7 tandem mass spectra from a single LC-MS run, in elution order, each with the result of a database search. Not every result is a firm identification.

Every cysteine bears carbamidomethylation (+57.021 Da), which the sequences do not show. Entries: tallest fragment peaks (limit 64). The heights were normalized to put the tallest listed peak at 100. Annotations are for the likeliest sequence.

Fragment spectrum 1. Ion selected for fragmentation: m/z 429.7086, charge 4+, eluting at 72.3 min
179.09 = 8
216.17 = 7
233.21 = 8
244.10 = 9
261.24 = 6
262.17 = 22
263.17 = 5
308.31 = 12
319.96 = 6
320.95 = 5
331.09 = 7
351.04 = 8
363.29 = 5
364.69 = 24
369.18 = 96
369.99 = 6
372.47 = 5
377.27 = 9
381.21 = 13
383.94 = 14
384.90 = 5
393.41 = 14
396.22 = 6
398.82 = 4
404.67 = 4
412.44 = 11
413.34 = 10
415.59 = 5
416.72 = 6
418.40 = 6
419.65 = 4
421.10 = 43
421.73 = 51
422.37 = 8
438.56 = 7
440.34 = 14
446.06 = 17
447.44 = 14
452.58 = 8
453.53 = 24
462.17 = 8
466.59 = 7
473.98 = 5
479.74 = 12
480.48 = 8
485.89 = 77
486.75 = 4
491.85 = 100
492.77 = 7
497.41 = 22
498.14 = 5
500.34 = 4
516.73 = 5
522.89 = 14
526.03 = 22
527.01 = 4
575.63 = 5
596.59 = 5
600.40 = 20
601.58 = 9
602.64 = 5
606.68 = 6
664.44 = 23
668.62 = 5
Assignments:
a2 216.17
b2 244.10
y2 262.17
y8^3 308.31
y3 377.27
b3 381.21
y7^2 393.41
y12^3 446.06
b12^3 447.44
y8^2 462.17
b13^3 485.89
y13^3 491.85
y9^2 497.41
y10^2 526.03
Best match: GWHWVGAHTLGHN(+0.98)SR
Est. probability: 90%
Runners-up: none
Chemical formula: C77H106N26O20; Intensity explained: 38%; Protein's organism: Homo sapiens; Observed mass: 1714.805 Da

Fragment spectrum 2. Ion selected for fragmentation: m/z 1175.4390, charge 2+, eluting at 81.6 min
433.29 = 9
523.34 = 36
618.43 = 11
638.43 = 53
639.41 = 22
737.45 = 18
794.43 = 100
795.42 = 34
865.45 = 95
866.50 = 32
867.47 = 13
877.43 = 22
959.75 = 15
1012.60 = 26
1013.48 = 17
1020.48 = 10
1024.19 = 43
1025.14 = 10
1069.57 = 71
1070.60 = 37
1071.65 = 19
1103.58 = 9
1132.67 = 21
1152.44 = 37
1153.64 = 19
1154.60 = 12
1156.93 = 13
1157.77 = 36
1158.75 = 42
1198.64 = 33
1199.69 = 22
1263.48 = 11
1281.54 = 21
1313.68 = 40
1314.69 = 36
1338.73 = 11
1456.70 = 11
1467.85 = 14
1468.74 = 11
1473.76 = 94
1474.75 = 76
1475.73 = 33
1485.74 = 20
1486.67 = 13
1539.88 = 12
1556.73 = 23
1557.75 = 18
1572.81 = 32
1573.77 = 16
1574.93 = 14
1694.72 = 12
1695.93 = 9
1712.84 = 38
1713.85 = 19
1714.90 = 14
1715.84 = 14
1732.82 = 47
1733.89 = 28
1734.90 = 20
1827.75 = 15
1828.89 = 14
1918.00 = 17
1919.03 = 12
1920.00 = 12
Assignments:
b3 433.29
y4 523.34
b5 618.43
y5 638.43
y5+i 639.41
y6 737.45
y7 794.43
y7+i 795.42
y8 865.45
y8+i 866.50
b7 877.43
y17^2 959.75
y9 1012.60
y9+i 1013.48
b8-NH3 1020.48
y18^2 1024.19
y10 1069.57
y10+i 1070.60
b9 1152.44
y11 1198.64
y11+i 1199.69
b10-H2O 1263.48
b10 1281.54
y12 1313.68
y12+i 1314.69
y13-NH3 1456.70
y13 1473.76
y13+i 1474.75
b12 1485.74
b12+i 1486.67
b13 1556.73
b13+i 1557.75
y14 1572.81
y14+i 1573.77
b15-H2O 1694.72
b15 1712.84
b15+i 1713.85
y15 1732.82
y15+i 1733.89
b16 1827.75
b16+i 1828.89
y17 1918.00
y17+i 1919.03
Best match: CE(+14.02)EGQCVCDEGFAGVDCSEK
Est. probability: 65%
Runners-up: CEE(+14.02)GQCVCDEGFAGVDCSEK, 25%
The doubt is over which residue is modified.
Protein's organism: Homo sapiens; Observed mass: 2348.863 Da

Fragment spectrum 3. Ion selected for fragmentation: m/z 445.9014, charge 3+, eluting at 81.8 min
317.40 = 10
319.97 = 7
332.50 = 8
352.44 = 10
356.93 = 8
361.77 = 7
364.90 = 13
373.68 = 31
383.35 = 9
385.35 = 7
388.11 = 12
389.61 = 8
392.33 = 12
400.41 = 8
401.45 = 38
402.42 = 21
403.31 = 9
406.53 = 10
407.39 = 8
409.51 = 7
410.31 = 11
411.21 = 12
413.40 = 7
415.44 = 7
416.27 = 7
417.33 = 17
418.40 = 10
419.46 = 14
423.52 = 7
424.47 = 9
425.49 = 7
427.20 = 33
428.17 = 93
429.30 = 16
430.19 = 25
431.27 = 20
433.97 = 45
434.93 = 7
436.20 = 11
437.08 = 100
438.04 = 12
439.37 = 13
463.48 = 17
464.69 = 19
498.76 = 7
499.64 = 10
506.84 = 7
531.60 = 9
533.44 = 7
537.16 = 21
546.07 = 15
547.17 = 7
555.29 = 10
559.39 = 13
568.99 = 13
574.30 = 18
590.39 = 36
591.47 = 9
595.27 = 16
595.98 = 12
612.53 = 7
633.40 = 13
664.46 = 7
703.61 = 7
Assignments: -
Best match: none found
Observed mass: 1334.682 Da

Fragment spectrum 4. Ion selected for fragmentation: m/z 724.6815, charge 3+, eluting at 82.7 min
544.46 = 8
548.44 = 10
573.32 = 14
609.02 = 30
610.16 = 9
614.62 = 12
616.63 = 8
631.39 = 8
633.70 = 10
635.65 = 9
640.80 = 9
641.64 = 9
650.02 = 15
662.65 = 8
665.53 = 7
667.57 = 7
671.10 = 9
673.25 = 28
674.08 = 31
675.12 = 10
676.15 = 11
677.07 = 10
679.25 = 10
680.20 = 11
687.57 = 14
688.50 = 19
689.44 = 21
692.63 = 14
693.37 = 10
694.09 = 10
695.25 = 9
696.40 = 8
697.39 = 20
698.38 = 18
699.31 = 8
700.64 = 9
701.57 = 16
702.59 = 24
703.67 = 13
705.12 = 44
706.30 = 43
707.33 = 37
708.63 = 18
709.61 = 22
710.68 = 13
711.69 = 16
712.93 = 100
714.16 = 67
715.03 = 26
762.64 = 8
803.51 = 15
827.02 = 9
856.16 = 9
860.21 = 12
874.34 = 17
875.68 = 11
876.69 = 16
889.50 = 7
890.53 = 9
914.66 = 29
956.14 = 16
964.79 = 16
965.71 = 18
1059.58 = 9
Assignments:
y5 573.32
b11^2 614.62
b12^2 650.02
y7 803.51
y8 874.34
b17^2 914.66
y10 1059.58
Best match: (+27.99)-EDKESNPATINAATELDTPK
Est. probability: 35%
Runners-up: none
Observed mass: 2171.023 Da

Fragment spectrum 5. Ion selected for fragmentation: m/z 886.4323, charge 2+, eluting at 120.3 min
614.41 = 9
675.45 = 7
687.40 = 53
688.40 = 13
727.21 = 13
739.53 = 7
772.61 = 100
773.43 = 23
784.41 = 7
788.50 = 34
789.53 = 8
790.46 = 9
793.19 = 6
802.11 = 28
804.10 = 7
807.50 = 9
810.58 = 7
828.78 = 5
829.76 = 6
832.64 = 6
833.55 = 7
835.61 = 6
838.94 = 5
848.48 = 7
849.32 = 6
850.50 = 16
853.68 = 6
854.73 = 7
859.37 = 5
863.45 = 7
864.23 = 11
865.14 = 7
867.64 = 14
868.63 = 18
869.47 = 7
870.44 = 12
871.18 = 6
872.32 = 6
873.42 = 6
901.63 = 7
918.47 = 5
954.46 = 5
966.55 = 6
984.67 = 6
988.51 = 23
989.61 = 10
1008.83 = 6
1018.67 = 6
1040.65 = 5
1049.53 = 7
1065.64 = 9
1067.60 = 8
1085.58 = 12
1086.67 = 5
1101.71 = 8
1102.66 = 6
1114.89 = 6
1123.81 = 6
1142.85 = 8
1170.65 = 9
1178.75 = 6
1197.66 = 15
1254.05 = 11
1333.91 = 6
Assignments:
y5 687.40
y5+i 688.40
b7 784.41
y6 788.50
y6+i 789.53
y7 901.63
b9-H2O 966.55
y8 988.51
y8+i 989.61
b10-H2O 1067.60
b10 1085.58
b10+i 1086.67
y9 1101.71
y9+i 1102.66
Best match: (+27.99)-YAASSYLSLTPEQWK
Est. probability: 30%
Runners-up: YAASS(+27.99)YLSLTPEQWK, 5%
The doubt is over which residue is modified.
Observed mass: 1770.850 Da

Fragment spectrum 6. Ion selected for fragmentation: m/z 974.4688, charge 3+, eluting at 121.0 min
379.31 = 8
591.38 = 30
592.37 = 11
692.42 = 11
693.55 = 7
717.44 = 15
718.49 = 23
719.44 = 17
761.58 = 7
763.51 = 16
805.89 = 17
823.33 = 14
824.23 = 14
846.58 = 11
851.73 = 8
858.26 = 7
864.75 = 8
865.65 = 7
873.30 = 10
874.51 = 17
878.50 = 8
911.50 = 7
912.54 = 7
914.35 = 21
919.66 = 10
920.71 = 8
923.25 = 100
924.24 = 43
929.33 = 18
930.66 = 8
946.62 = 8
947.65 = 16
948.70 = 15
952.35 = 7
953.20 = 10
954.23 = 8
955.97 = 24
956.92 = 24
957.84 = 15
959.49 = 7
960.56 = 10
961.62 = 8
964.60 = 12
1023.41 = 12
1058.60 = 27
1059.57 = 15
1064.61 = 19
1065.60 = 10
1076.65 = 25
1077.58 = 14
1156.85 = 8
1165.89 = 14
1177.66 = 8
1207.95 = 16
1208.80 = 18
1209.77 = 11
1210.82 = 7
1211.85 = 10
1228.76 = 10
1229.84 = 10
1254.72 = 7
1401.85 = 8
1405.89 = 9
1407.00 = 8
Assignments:
y3 379.31
y5 591.38
y5+i 592.37
y6 692.42
y7 763.51
b17^2 873.30
y8 878.50
y17^2 923.25
b10 947.65
b11-H2O 1058.60
b11-H2O+i 1059.57
y10 1064.61
y10+i 1065.60
b11 1076.65
b11+i 1077.58
y11 1177.66
b14 or y27-H2O^2 1401.85
y13 1405.89
y13+i 1407.00
Best match: TISATATTEAEPEVDN(+0.98)LLVSDATPDGFR
Est. probability: 85%
Runners-up: none
Chemical formula: C124H197N31O50; Intensity explained: 38%; Protein's organism: Homo sapiens; Observed mass: 2920.385 Da

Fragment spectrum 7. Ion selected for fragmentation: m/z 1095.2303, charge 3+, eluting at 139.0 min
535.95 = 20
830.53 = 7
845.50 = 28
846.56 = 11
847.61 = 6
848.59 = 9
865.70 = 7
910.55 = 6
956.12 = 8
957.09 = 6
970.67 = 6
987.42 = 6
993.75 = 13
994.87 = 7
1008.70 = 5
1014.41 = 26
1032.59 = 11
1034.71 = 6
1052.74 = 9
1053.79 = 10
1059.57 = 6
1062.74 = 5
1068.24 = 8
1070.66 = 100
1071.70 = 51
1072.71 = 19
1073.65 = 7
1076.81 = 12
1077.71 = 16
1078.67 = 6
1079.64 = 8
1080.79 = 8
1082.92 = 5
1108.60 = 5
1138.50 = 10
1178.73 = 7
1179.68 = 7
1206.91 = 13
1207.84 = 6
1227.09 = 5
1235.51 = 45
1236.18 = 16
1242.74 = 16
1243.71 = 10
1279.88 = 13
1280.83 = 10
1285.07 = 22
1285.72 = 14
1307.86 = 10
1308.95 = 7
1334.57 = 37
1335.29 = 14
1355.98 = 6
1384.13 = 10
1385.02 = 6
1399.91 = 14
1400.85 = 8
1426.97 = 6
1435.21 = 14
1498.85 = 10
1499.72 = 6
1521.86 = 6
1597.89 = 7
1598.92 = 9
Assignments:
y9^2 535.95
y7 845.50
y7+i 846.56
b10 1008.70
y28^3 1032.59
y9-H2O or y18^2 1052.74
b11-NH3 1062.74
y9 1070.66
y9+i 1071.70
b11 1079.64
y20^2 1138.50
b12 1178.73
y21^2 1206.91
y22^2 1235.51
y11 1242.74
y11+i 1243.71
y23^2 1285.07
b13 1307.86
b13+i 1308.95
y24^2 1334.57
y25^2 1384.13
y14-H2O 1521.86
Best match: TSVQTVVVGHAVEFECLALGDPKPQVTWSK with an M+1 precursor
Est. probability: 40%
Runners-up: none
Observed mass: 3282.669 Da (M+1 peak)

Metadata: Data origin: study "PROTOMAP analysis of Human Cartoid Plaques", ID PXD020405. Source organism: Homo sapiens. Conditions of this sample: material: carotid atherosclerotic plaque tissue; clinical group: carotid atherosclerosis; method: SDS-PAGE in-gel tryptic digest, label-free LC-MS/MS; fraction: gel band 1. Digestion enzyme: trypsin. Spectra were acquired by CID fragmentation. Low-resolution MS/MS; allow 0.5 m/z on fragment masses.